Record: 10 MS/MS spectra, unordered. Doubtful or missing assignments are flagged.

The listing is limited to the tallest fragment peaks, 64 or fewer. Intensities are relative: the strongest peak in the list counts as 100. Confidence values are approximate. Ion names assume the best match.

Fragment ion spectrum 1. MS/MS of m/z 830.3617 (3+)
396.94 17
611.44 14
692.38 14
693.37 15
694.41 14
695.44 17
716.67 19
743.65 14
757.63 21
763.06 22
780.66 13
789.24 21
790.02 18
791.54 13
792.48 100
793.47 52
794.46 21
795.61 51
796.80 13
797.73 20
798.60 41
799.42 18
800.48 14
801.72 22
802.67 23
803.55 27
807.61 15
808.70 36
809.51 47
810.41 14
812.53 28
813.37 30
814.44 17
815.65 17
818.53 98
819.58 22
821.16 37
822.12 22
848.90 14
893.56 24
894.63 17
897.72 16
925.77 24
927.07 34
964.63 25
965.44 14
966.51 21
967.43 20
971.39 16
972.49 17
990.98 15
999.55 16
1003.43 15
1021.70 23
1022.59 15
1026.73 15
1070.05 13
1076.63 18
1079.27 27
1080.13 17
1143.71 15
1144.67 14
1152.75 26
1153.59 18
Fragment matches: nothing assigned
Call: no peptide assigned

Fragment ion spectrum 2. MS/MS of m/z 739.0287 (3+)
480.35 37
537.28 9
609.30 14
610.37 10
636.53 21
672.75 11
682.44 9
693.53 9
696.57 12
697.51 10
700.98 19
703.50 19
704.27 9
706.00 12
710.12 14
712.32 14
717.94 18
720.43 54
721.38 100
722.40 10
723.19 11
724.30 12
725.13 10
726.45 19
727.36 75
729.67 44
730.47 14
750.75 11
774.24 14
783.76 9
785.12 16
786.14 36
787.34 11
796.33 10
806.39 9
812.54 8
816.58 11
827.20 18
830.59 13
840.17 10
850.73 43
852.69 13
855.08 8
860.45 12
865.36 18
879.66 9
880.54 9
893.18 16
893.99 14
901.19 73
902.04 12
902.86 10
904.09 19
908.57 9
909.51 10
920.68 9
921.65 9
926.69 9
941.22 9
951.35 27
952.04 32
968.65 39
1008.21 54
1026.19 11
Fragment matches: nothing assigned
Call: no reliable match

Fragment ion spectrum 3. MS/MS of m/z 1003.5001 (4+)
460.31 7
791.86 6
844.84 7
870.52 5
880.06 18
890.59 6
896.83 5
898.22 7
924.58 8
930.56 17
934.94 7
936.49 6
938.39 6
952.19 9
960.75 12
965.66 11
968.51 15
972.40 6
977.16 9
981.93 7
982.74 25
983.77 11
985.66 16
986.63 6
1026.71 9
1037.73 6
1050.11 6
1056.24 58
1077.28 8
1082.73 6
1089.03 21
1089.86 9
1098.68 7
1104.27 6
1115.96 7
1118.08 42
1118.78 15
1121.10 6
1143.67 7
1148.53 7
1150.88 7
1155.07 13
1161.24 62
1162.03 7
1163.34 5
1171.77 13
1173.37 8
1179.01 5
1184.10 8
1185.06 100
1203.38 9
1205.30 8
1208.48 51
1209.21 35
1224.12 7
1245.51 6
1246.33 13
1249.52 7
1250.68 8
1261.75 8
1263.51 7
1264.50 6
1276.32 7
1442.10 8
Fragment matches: nothing assigned
Call: no reliable match

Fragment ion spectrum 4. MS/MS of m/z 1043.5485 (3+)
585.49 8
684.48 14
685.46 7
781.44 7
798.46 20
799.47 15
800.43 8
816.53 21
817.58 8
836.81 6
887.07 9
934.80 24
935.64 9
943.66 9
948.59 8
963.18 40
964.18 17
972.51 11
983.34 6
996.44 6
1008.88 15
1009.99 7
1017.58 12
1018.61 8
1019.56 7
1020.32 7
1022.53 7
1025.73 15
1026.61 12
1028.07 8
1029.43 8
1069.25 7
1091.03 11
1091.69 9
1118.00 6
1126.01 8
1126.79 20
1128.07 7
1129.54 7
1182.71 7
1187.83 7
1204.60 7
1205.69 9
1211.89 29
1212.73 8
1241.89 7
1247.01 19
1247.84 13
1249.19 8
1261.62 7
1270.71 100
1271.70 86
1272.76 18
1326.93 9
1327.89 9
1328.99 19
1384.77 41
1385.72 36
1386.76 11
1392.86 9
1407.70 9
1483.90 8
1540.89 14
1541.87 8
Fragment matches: nothing assigned
Call: none found

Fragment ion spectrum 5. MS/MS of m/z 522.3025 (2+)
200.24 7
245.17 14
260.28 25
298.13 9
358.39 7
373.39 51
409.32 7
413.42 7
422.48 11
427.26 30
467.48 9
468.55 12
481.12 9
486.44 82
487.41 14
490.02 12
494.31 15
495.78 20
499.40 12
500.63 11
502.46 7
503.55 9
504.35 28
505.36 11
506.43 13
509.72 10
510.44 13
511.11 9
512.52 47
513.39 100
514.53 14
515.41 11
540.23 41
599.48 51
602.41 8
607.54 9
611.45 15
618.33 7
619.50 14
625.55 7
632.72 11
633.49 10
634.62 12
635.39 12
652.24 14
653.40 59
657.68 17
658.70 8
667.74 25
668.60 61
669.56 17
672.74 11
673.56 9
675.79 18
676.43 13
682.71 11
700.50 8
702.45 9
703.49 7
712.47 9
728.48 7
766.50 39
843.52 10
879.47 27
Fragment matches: 260.28 = y2 +LK, 373.39 = y3 +I, 486.44 = y4 +I, 599.48 = y5 +I, 728.48 = y6 +E, 843.52 = y7 +D, 422.48 = y7++, 413.42 = y7-H2O++, 298.13 = b3-H2O, 427.26 = b4-H2O, 540.23 = b5-H2O, 653.40 = b6-H2O, 766.50 = b7-H2O, 879.47 = b8-H2O, 513.39 = parent-H2O++, 487.41 = y4 M+1
Call: EADEIIILK
Match probability: 95%

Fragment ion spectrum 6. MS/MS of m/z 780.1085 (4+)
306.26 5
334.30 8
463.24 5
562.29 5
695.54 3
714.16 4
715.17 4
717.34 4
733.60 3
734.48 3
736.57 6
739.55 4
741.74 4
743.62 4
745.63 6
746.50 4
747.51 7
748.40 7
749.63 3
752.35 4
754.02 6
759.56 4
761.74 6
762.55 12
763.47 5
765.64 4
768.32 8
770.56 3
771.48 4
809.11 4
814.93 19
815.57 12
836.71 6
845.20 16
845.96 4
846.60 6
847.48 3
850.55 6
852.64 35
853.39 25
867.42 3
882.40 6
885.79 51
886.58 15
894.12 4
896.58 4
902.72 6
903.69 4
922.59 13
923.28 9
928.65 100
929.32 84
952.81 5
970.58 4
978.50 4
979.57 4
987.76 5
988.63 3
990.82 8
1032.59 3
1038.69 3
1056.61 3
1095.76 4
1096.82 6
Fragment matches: nothing assigned
Call: not identified

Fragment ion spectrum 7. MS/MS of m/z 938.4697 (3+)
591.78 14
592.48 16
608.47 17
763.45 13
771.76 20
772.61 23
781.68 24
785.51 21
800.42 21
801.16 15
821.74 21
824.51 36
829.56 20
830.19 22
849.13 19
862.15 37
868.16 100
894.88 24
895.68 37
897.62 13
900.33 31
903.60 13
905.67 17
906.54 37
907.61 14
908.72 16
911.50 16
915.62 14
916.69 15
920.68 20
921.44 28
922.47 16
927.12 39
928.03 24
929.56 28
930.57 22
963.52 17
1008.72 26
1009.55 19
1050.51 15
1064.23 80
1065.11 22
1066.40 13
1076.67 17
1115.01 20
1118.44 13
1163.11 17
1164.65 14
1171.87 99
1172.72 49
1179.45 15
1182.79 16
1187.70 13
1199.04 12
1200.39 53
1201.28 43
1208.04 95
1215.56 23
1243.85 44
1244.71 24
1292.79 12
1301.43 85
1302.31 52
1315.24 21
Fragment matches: nothing assigned
Call: no confident match

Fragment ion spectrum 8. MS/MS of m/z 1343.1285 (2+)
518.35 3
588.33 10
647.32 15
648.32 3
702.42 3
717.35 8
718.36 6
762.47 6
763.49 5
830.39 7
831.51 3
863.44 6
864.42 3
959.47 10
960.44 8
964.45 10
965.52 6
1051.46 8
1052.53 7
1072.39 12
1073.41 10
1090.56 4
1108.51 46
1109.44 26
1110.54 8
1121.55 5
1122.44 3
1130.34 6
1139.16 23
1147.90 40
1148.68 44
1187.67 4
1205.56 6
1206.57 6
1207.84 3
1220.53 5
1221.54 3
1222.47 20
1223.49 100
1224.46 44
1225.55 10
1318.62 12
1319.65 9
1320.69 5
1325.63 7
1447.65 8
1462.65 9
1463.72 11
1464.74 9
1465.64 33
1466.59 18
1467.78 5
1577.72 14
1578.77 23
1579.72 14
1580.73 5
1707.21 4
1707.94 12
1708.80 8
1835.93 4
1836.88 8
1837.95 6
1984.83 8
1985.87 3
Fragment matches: nothing assigned
Call: not identified

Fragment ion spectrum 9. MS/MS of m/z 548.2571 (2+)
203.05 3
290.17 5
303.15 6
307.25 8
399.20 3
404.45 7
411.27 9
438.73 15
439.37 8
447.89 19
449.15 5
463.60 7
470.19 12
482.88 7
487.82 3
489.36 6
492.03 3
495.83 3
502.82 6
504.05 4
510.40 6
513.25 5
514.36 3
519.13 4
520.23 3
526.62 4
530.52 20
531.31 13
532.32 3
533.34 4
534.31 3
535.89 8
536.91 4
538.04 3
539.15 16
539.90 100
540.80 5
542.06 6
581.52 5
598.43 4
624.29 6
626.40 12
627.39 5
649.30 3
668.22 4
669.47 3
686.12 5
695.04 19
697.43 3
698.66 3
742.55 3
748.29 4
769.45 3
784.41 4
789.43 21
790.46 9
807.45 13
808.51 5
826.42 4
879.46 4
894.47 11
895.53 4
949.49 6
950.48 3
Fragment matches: nothing assigned
Call: unidentified

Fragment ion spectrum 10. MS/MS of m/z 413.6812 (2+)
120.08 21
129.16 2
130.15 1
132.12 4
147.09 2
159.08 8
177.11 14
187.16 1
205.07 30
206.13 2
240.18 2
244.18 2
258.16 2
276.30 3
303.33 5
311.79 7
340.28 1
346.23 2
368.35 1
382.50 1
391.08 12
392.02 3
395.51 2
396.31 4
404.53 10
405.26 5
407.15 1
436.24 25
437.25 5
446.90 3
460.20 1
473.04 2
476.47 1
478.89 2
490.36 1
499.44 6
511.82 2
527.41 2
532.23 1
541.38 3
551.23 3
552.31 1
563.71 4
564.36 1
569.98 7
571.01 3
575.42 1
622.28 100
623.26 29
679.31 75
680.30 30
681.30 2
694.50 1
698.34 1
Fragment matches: nothing assigned
Call: unknown

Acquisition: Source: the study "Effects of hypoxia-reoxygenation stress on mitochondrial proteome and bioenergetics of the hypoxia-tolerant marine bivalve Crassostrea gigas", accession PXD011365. Derived from Magallana gigas. The protease here was trypsin. Fragment tolerance: 0.5 m/z.